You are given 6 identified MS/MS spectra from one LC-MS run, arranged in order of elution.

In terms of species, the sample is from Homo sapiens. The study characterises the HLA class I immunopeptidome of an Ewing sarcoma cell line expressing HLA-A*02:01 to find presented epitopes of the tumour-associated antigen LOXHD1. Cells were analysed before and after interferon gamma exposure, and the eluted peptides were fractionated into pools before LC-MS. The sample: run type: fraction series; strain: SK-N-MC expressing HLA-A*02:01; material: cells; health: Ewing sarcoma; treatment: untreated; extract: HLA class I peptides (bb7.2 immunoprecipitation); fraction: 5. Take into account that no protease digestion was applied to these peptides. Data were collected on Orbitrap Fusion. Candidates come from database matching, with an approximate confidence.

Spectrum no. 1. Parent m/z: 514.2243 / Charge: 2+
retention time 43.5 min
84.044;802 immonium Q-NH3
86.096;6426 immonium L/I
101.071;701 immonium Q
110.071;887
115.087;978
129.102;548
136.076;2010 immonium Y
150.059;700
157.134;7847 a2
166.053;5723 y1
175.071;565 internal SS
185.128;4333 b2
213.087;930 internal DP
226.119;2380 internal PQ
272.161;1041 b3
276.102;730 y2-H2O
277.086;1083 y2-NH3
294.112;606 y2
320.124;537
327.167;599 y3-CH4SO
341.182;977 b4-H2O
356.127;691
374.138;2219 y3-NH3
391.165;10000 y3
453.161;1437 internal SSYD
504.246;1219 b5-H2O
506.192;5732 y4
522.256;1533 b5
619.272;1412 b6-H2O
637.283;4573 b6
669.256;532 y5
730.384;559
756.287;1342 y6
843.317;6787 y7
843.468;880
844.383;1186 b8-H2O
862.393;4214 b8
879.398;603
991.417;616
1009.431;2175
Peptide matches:
#1 ALSSYDPQM[Oxidation] (prob. 99%)

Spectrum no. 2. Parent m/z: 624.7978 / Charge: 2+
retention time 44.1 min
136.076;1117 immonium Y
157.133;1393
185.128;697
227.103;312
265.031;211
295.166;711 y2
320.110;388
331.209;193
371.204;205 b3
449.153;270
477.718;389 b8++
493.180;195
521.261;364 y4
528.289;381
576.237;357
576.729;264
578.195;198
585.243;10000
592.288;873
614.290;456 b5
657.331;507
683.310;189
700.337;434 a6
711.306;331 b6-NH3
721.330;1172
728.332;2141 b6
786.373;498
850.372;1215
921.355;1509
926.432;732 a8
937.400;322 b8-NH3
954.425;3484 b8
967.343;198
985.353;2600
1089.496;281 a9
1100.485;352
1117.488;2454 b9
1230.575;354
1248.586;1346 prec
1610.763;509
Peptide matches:
#1 RVDENNPEYL (prob. 99%)

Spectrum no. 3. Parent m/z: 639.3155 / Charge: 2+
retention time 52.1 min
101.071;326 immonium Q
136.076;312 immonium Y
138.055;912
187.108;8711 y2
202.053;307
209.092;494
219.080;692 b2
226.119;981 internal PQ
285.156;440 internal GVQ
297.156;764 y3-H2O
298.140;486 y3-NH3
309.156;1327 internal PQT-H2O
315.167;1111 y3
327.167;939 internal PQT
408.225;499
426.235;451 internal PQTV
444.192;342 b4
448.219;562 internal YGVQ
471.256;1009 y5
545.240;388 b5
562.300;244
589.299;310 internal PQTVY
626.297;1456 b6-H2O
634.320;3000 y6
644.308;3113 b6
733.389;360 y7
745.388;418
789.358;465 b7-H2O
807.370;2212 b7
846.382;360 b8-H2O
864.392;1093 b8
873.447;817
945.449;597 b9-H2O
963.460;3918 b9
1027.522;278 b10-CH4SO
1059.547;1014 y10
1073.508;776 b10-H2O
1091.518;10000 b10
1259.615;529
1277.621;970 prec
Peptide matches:
#1 AM[Oxidation]PQTVYGVQPA (prob. 99%)

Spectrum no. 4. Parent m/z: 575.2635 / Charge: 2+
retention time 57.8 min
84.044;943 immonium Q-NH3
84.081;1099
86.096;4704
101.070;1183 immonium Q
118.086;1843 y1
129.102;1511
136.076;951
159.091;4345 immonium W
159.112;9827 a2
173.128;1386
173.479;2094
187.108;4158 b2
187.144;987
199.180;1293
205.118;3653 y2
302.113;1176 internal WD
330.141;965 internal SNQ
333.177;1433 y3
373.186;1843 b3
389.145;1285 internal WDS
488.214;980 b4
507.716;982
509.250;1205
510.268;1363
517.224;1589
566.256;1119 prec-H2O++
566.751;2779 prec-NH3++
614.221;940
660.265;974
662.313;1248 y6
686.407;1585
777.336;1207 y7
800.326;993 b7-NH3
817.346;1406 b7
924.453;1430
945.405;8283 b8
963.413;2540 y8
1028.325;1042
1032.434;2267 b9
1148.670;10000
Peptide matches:
#1 SVWDSNQQSV (prob. 99%)

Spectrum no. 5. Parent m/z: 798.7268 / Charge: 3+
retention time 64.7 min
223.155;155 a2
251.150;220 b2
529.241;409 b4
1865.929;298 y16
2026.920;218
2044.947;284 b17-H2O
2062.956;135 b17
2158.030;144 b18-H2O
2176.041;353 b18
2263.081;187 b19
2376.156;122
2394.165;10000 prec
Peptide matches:
#1 HLYDPKM[Oxidation]QTDKPFDQTTISL (prob. 90%)

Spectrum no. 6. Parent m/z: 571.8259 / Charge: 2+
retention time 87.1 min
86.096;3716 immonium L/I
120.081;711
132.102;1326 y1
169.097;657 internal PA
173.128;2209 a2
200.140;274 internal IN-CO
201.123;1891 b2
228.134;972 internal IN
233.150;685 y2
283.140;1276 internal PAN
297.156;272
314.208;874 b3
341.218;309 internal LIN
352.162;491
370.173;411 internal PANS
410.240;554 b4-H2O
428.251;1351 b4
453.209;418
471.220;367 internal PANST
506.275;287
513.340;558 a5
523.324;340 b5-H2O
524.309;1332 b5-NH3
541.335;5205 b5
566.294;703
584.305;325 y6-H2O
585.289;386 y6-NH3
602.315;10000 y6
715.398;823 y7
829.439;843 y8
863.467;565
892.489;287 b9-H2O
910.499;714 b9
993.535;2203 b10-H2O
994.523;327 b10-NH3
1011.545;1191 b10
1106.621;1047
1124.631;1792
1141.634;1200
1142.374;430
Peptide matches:
#1 SLINLPANSTI (prob. 99%)